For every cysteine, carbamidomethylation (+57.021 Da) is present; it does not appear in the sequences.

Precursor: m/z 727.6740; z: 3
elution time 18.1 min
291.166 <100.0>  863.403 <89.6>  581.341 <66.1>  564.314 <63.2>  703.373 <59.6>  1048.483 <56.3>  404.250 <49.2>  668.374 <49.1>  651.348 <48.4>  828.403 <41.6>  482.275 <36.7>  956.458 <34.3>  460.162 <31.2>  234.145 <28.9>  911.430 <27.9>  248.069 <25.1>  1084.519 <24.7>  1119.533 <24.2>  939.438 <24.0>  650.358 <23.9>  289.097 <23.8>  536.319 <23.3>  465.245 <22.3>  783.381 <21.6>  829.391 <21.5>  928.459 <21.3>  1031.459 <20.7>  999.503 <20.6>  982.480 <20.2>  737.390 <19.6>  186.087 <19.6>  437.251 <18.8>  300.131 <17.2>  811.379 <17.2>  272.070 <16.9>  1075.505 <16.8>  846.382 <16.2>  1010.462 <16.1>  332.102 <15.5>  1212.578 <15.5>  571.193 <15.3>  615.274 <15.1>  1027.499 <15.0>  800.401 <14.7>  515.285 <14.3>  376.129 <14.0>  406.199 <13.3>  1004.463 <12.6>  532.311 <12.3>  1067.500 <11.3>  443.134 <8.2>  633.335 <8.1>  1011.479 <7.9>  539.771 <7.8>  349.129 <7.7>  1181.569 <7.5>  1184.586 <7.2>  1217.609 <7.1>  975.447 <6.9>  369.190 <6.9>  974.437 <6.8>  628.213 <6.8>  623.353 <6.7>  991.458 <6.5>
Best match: [Acetyl]-M[Oxidation]REIVSCQAGQCGNQIGSK
Estimated confidence: highly likely, 90%
Share of listed intensity explained: 35%
Neutral mass: 2180.000 Da
Labelled peaks: y2 at 234.15 | y3 at 291.17 | y4 at 404.25 | y5 at 532.31 | y7 at 703.37 | y8 at 863.40 | y9 at 991.46 | y10 at 1048.48 | y5-NH3 at 515.29 | y8-NH3 at 846.38 | y10-NH3 at 1031.46 | b5-CH4SO at 623.35 | int GNQ at 300.13 | int CGN at 332.10 | int SCQ at 376.13 | int QCGN at 460.16

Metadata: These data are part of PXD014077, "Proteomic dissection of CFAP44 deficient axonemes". The sample was prepared from Leishmania mexicana MHOM/GT/2001/U1103. Promastigotes extracted with 1% octylglucoside, then 1M NaCl; flagellar skeletons purified by sucrose gradient centrifugation; FASP tryptic digestion; LC-MS/MS on Q Exactive; label-free quantitation (SINQ). Experimental condition: strain: MHOM/GT/2001/U1103 Cas9 T7; material: flagellar skeletons (axonemes) of promastigotes; genotype: parental (Cas9 T7); extract: detergent- and salt-insoluble flagellar skeleton fraction. Digestion enzyme: trypsin. Acquisition: HCD on Q Exactive.